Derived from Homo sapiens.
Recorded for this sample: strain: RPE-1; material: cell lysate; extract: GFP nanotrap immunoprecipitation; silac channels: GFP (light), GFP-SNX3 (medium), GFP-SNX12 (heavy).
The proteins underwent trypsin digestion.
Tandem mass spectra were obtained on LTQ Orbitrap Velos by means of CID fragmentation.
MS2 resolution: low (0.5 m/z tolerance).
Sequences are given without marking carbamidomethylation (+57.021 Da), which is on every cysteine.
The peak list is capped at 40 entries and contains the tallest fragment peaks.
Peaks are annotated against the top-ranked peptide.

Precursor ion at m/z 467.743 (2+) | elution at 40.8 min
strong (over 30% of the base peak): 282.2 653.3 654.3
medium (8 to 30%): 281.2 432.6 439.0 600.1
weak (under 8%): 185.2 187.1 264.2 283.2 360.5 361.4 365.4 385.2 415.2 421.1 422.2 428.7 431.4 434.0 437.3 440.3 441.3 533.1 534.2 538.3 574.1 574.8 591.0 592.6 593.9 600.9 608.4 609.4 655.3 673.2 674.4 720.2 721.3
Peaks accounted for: 185.2 y1 | 282.2 y2 | 720.2 y5 | 538.3 b4 | 653.3 b5 | 264.2 y2-H2O | 187.1 a2 | 654.3 b5 isotope
Proposed peptide: TLWHDPR[Label:13C(6)15N(4)]
Confidence: 0.98
Theoretical neutral mass: 933.4696 Da; Backbone bonds with an ion: 4 of 6; Order taken from the database: T1-L2, W3-H4